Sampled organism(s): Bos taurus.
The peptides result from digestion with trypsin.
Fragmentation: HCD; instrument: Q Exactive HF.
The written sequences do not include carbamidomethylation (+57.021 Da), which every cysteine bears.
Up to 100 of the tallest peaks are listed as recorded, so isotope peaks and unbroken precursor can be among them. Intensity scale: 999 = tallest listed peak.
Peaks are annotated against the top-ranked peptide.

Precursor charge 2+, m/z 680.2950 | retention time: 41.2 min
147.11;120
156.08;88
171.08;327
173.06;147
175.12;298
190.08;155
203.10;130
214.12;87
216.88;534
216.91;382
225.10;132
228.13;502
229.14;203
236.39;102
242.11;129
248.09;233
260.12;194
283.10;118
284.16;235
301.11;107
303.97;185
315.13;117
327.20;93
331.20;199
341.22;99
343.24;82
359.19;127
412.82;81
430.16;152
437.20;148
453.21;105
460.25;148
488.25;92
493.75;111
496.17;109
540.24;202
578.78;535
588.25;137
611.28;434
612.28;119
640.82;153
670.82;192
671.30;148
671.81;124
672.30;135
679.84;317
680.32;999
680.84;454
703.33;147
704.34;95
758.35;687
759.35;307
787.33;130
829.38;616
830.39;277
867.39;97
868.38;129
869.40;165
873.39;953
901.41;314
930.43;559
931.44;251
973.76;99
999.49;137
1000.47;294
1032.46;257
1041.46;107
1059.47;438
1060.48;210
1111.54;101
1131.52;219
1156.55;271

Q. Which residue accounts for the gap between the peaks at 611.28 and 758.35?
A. The gap is 147.07, which matches phenylalanine (F), residue mass 147.07.

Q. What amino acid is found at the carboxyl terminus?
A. R = arginine.

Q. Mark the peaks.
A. b2 at 173.06; y1 at 175.12; b3-H2O at 283.10; b3 at 301.11; int GQE at 315.13; b4 at 430.16; y3 at 453.21; y4 at 540.24; y5 at 611.28; y5 M+1 at 612.28; y6 at 758.35; y6 M+1 at 759.35; y7 at 829.38; y7 M+1 at 830.39; y8 at 930.43; y8 M+1 at 931.44; y9-H2O at 1041.46; y9 at 1059.47; y9 M+1 at 1060.48

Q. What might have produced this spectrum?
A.
- DGQETAFASYDR: secure, 99%